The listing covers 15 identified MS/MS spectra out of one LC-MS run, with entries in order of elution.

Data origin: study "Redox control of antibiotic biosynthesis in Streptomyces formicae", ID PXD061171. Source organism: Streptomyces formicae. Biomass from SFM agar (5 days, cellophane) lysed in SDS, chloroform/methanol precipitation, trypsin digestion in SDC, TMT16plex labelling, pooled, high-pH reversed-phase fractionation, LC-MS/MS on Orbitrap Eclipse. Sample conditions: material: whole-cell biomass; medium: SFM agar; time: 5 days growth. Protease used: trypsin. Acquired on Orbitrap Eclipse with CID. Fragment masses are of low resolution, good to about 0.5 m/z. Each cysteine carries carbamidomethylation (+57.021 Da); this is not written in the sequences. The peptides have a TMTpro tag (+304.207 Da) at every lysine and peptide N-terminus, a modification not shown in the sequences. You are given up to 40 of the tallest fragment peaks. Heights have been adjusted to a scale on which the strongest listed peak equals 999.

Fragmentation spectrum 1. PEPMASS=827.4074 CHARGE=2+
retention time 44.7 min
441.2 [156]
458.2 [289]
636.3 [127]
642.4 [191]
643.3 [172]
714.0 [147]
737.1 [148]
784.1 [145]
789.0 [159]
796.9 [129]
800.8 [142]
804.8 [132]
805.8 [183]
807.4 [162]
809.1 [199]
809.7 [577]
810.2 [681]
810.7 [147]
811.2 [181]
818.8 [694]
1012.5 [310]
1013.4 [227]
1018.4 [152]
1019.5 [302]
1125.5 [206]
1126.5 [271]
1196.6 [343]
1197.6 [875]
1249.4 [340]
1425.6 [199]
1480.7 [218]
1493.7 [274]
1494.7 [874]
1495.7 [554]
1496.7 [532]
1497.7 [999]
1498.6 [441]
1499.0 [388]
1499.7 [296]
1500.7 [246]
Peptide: TTESCELAPGER (90%)
Species: Streptomyces formicae
Neutral mass: 1652.800 Da
Assigned peaks: 441.2 y4-NH3, 458.2 y4, 636.3 b3, 642.4 y6, 818.8 parent-H2O++, 1012.5 b6, 1013.4 b6 13C, 1018.4 y9, 1125.5 b7, 1196.6 b8

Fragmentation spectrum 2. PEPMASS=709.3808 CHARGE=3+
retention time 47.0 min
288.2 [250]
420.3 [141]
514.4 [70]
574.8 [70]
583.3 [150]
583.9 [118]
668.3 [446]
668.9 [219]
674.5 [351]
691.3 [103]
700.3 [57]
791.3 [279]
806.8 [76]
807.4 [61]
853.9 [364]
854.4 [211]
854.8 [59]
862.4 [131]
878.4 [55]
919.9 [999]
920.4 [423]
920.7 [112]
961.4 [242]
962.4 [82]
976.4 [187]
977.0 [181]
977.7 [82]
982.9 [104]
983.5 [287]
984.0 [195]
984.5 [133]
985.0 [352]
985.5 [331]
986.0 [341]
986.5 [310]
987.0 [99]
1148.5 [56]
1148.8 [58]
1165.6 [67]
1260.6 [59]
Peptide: DGAQDAVPAGAGAARPEIR (90%)
Species: Streptomyces formicae
Neutral mass: 2125.121 Da
Assigned peaks: 288.2 y2, 420.3 b1, 514.4 y4, 583.3 y12++, 668.3 y14++, 791.3 b5, 806.8 b15++, 853.9 y18++, 862.4 b6, 919.9 b17++, 961.4 b7, 962.4 b7 13C, 976.4 b18++, 1165.6 y12

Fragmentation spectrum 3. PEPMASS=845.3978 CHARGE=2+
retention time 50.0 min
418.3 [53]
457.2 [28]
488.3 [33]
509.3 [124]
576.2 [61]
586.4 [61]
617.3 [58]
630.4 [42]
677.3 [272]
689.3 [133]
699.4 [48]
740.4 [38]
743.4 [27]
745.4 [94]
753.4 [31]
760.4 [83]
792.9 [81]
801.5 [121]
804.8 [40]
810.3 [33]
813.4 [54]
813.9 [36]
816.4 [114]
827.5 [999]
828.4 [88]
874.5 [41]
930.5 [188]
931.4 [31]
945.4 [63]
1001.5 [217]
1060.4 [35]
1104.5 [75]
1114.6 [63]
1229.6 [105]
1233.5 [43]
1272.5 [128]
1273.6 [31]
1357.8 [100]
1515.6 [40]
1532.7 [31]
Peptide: LPDEDDDEPQGR (90%)
Species: Streptomyces formicae
Neutral mass: 1688.781 Da
Assigned peaks: 418.3 b1, 457.2 y4, 586.4 y5, 630.4 b3, 816.4 y7, 874.5 b5, 1060.4 y9, 1104.5 b7, 1233.5 b8, 1272.5 y11, 1273.6 y11 13C, 1515.6 b11

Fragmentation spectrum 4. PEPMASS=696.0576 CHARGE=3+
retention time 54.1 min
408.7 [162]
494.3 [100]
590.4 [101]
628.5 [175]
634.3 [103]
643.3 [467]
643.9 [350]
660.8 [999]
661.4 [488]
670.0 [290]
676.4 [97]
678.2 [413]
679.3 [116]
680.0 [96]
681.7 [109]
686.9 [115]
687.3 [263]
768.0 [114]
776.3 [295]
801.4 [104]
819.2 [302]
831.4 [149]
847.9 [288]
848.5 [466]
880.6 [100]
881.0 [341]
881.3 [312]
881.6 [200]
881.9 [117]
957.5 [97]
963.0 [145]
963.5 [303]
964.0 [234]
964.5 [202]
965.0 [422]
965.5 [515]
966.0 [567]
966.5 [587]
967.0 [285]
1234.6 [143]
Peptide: TFYDRPHAIETK (90%)
Species: Streptomyces formicae
Neutral mass: 2085.151 Da
Assigned peaks: 494.3 b5++, 628.5 y8++, 831.4 b4

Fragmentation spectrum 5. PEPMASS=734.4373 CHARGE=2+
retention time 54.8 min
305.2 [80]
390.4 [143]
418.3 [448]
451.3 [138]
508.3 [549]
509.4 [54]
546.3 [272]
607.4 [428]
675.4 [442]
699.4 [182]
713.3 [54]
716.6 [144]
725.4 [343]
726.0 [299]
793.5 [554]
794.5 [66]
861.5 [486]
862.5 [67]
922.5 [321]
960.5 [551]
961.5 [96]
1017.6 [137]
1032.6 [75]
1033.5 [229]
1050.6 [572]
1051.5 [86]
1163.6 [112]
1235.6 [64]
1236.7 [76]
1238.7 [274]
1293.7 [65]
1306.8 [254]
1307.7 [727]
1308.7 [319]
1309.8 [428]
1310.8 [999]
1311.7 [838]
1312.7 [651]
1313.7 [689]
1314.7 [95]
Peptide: LQEGEVGK (99%)
Species: Streptomyces formicae
Neutral mass: 1466.860 Da
Assigned peaks: 390.4 a1, 418.3 b1, 451.3 y1, 508.3 y2, 509.4 y2 13C, 546.3 b2, 607.4 y3, 675.4 b3, 725.4 parent-H2O++, 793.5 y5, 794.5 y5 13C, 861.5 b5, 862.5 b5 13C, 922.5 y6, 960.5 b6, 961.5 b6 13C, 1017.6 b7, 1032.6 y7-H2O, 1033.5 y7-NH3, 1050.6 y7, 1051.5 y7 13C

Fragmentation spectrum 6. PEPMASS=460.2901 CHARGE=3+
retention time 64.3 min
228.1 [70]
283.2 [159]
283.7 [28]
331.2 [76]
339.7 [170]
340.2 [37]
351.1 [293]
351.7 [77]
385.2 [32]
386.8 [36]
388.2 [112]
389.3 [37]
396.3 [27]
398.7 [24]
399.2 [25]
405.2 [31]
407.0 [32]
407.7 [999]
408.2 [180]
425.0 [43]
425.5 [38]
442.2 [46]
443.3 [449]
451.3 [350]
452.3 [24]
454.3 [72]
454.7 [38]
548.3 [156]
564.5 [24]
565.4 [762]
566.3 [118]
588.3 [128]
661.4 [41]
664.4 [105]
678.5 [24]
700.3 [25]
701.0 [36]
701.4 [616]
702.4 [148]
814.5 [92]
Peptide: GPELLNK (98%)
Species: Streptomyces formicae
Neutral mass: 1377.848 Da
Assigned peaks: 283.2 y2++, 339.7 y3++, 351.1 b4++, 396.3 y4++, 407.7 b5++, 451.3 y1, 452.3 y1 13C, 548.3 y2-NH3, 565.4 y2, 566.3 y2 13C, 588.3 b3, 661.4 y3-NH3, 678.5 y3, 701.4 b4, 702.4 b4 13C, 814.5 b5

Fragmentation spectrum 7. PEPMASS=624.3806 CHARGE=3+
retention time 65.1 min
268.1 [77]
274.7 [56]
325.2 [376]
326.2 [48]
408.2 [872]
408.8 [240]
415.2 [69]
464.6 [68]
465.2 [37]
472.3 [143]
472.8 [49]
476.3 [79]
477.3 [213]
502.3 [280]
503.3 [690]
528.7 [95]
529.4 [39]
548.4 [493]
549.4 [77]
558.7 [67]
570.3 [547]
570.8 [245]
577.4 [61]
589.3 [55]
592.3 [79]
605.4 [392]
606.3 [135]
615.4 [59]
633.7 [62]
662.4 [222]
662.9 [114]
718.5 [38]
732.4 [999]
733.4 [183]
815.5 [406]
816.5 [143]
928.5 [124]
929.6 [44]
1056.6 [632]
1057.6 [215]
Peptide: AAEGVPVQPIGPK (99%)
Species: Streptomyces formicae
Neutral mass: 1870.120 Da
Assigned peaks: 274.7 y2++, 408.2 y5++, 415.2 b6++, 472.3 y6++, 528.7 b8++, 548.4 y2, 549.4 y2 13C, 570.3 y8++, 577.4 b9++, 605.4 y3, 606.3 y3 13C, 615.4 b4-H2O, 662.4 b11++, 718.5 y4, 732.4 b5, 733.4 b5 13C, 815.5 y5, 816.5 y5 13C, 928.5 b7, 929.6 b7 13C, 1056.6 b8, 1057.6 b8 13C

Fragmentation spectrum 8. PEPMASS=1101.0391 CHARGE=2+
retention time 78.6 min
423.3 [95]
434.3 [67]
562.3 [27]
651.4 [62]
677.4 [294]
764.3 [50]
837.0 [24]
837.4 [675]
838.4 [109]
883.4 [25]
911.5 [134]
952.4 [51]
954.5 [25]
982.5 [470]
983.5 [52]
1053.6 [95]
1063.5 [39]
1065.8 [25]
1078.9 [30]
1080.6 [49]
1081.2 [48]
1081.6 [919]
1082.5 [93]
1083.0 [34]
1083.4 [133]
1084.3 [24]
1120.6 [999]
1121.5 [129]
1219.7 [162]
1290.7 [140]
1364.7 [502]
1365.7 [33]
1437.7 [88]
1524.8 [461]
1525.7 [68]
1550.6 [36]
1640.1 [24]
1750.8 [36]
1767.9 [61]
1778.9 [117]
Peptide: EQDSFAVPADGELDFTR (99%)
Species: Streptomyces formicae
Neutral mass: 2200.064 Da
Assigned peaks: 423.3 y3, 434.3 b1, 562.3 b2, 651.4 y5, 677.4 b3, 764.3 b4, 837.4 y7, 838.4 y7 13C, 883.4 a5, 911.5 b5, 952.4 y8, 954.5 a6, 982.5 b6, 983.5 b6 13C, 1053.6 a7, 1063.5 b7-H2O, 1081.6 b7, 1082.5 b7 13C, 1120.6 y10, 1121.5 y10 13C, 1219.7 y11, 1290.7 y12, 1364.7 b10, 1365.7 b10 13C, 1437.7 y13, 1524.8 y14, 1525.7 y14 13C, 1550.6 b12, 1767.9 y16, 1778.9 b14

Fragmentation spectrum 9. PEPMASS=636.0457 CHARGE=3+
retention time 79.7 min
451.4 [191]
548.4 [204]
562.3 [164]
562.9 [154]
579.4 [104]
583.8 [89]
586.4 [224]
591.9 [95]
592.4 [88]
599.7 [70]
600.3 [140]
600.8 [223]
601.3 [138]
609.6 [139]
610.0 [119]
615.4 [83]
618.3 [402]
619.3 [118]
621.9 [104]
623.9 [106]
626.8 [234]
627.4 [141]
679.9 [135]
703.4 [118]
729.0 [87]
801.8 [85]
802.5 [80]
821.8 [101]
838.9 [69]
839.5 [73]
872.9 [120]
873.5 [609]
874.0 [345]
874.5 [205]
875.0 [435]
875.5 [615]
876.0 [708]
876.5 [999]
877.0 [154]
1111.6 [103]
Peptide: WLRPVELCPK (90%)
Species: Streptomyces formicae
Neutral mass: 1905.115 Da
Assigned peaks: 451.4 y1, 548.4 y2, 586.4 b2-H2O, 600.3 b7++, 679.9 b8++, 839.5 b4-H2O

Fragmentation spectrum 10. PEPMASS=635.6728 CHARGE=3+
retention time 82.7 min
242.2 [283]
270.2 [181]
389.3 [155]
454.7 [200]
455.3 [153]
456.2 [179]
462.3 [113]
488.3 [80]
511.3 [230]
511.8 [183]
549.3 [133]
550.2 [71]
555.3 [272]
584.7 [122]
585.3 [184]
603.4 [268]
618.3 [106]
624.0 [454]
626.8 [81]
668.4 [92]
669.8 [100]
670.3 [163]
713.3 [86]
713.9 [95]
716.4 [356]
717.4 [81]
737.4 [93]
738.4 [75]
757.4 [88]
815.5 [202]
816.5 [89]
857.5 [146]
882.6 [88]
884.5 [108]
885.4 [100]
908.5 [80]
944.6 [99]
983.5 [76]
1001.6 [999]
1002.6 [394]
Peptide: GGGFDAVLFTSSSTVR (90%)
Neutral mass: 1903.997 Da
Assigned peaks: 462.3 y4, 511.3 b8++, 549.3 y5, 584.7 b9++ or y11++, 618.3 y6-H2O, 713.3 b12-H2O++, 737.4 y7, 884.5 y8, 908.5 b7

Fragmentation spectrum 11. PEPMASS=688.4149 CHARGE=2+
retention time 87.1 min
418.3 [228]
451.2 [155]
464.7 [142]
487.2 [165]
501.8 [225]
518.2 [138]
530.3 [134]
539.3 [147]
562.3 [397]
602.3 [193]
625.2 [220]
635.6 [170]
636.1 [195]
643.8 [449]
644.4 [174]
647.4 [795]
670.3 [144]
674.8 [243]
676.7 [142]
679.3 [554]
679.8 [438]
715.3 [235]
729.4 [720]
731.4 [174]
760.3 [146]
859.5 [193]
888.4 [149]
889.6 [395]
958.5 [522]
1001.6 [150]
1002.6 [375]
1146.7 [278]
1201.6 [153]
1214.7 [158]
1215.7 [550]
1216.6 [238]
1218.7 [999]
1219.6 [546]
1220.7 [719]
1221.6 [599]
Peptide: INDIVSAIAR (99%)
Species: Streptomyces formicae
Neutral mass: 1374.815 Da
Assigned peaks: 418.3 b1, 647.4 b3, 679.3 parent-H2O++, 729.4 y7, 760.3 b4, 859.5 b5, 958.5 y9, 1201.6 b9

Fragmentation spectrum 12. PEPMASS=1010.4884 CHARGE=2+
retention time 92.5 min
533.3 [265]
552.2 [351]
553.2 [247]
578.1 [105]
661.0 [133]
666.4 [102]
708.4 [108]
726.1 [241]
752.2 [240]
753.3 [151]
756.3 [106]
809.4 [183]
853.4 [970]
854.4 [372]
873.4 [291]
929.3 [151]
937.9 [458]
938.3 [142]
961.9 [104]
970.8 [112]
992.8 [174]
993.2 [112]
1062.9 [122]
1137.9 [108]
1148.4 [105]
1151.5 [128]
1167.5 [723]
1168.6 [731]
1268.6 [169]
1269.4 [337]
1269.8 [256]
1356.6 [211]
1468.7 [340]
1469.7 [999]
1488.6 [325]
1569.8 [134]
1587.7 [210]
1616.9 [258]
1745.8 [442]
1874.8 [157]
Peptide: EVFEDGSVTSLFEEQ (90%)
Species: Streptomyces formicae
Neutral mass: 2018.962 Da
Assigned peaks: 533.3 b2, 552.2 y4, 752.2 y6, 753.3 y6 13C, 809.4 b4, 853.4 y7, 854.4 y7 13C, 1167.5 b8, 1268.6 b9, 1468.7 b11

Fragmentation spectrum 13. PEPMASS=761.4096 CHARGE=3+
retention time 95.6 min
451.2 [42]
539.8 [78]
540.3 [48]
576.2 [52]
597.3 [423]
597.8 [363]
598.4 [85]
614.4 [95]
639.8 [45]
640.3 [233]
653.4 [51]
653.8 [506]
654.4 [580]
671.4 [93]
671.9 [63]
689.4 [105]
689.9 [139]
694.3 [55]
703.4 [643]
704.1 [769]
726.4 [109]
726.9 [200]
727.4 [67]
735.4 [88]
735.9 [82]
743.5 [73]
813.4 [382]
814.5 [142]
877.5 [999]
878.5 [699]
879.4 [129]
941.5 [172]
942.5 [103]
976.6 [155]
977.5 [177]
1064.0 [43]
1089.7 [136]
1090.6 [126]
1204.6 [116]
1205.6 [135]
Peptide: FVFDQHDLVPELYLSR (90%)
Species: Streptomyces formicae
Neutral mass: 2281.207 Da
Assigned peaks: 539.8 b6++, 597.3 b7++, 653.8 b8++, 671.4 y11++, 694.3 b9-H2O++, 703.4 b9++, 726.4 y12-H2O++, 735.4 y12++, 813.4 b4, 814.5 b4 13C, 877.5 y7, 878.5 y7 13C, 941.5 b5, 942.5 b5 13C, 976.6 y8, 1089.7 y9, 1204.6 y10

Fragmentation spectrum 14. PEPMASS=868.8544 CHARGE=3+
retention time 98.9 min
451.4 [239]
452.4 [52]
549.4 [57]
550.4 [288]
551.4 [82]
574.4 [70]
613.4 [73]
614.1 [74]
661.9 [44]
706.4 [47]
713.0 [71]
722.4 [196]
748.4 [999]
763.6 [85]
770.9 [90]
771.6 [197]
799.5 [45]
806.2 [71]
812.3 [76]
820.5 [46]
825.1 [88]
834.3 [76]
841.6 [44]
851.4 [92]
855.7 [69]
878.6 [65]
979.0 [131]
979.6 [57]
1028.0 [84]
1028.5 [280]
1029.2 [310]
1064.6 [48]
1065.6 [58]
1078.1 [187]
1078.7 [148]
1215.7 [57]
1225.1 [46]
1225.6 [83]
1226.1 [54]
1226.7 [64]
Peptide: LGVPQVTLLSEVSVDGGVVK (99%)
Species: Streptomyces formicae
Neutral mass: 2603.541 Da
Assigned peaks: 451.4 y1, 452.4 y1 13C, 550.4 y2, 551.4 y2 13C, 574.4 b3, 706.4 y4, 763.6 y5, 770.9 b12++, 799.5 b5, 878.6 y6, 979.0 b17++, 1028.5 b18++, 1064.6 y8, 1065.6 y18++, 1078.1 b19++

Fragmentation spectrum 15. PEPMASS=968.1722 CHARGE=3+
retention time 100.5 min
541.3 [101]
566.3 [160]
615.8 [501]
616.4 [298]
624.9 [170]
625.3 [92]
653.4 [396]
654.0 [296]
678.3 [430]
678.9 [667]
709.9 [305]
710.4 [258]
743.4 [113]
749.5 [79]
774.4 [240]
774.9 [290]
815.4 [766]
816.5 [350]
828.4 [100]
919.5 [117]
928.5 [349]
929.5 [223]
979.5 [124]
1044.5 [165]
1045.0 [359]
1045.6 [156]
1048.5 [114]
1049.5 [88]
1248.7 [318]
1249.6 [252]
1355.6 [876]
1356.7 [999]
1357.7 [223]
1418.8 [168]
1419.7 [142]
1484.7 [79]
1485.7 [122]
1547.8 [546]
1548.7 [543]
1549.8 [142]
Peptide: TDDIGLETVGLEPGSWLPVDESLR (90%)
Species: Streptomyces formicae
Neutral mass: 2901.495 Da
Assigned peaks: 624.9 b9++, 653.4 b10++, 678.3 y12++, 709.9 b11++, 749.5 b4, 774.9 b12++, 815.4 y7, 816.5 y7 13C, 828.4 y15++, 919.5 b6, 928.5 y8, 929.5 y8 13C, 979.5 b16-H2O++ or b16-NH3++, 1045.0 b17++, 1048.5 b7, 1049.5 b7 13C, 1248.7 b9, 1249.6 b9 13C, 1355.6 y12, 1418.8 b11, 1419.7 b11 13C, 1484.7 y13, 1547.8 b12, 1548.7 b12 13C